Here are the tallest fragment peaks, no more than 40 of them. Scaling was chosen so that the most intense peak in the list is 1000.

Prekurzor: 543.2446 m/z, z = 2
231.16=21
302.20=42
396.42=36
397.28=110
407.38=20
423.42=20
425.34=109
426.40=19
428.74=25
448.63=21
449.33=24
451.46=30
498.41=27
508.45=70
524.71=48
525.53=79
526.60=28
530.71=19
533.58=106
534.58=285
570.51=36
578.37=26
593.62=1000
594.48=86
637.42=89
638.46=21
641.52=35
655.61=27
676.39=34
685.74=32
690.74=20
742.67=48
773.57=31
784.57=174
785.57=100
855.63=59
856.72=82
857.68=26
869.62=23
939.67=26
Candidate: DGEFETM[+15.9949]LK
Estimated confidence: 0.99
Modified residues: oxidation on M7
Formula: C46H72N10O18S
Calculated monoisotopic mass: 1084.4747 Da
Mass error: -0.0 ppm
Matched intensity: 28%
From protein: Uncharacterized protein (SELMODRAFT_442465, D8RTM8)
Position in protein: 7-15
Observed mass: 1084.475 Da
Residues whose order the peaks leave open: D1-E3, M7-L8
Explained peaks:
- b3, 302.20
- y3, 407.38
- b4, 449.33
- y4, 508.45
- parent-H2O++, 534.58
- b5, 578.37
- y5, 637.42
- y5 13C, 638.46
- y6, 784.57
- y6 13C, 785.57
- b8, 939.67

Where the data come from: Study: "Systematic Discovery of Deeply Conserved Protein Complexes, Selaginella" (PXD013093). The sample is from Selaginella moellendorffii. Sample details: run type: fraction series; material: green tissue; extract: native protein extract, size exclusion chromatography; fraction: SEC fraction 03. Cleavage enzyme: trypsin. The experiment used Orbitrap Fusion Lumos as its mass spectrometer. Fragment tolerance: 0.5 m/z.